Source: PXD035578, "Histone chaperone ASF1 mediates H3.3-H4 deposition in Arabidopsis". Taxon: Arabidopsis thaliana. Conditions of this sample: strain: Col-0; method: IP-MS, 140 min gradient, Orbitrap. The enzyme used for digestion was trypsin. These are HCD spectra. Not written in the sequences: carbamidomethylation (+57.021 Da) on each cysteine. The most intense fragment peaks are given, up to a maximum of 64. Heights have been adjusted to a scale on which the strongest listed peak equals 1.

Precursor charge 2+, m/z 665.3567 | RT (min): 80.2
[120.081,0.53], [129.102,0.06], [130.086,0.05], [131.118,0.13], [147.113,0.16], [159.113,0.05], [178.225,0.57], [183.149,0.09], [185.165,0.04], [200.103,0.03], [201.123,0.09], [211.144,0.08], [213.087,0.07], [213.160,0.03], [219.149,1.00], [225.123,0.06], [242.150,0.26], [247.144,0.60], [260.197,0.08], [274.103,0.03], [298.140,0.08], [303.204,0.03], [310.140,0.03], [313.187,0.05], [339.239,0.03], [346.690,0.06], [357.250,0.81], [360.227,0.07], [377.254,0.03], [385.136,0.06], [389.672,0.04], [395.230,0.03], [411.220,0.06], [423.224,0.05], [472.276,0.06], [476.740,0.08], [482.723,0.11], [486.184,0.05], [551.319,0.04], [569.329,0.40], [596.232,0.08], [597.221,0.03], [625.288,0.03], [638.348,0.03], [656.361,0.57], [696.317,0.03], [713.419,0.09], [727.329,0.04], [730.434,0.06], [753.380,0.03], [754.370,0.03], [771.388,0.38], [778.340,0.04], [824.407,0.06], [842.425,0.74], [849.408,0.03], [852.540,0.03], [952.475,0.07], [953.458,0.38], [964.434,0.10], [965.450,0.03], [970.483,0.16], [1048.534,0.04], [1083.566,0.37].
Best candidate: FVLQADSPDPLK
Match probability: 99%
Mods: none
Formula: C61H96N14O19
Monoisotopic mass: 1328.6976 Da
Error: +0.9 ppm
Explained intensity: 78%
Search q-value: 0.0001
Neutral mass: 1328.699 Da
Explained peaks:
147.11 y1
260.20 y2
357.25 y3
472.28 y4
569.33 y5
656.36 y6
771.39 y7
842.43 y8
970.48 y9
1083.57 y10
247.14 b2
360.23 b3
129.10 y1-18
130.09 y1-17
339.24 y3-18
551.32 y5-18
638.35 y6-18
753.38 y7-18
824.41 y8-18
952.48 y9-18
953.46 y9-17
476.74 y9-18^2
219.15 a2
183.15 int(PL-28)
185.17 int(VL-28)
200.10 int(QA)
211.14 int(PL)
213.09 int(PD)
213.16 int(VL)
242.15 int(LQ)
274.10 int(ADS)
310.14 int(PDP)
313.19 int(LQA)
423.22 int(PDPL)
120.08 imm(F)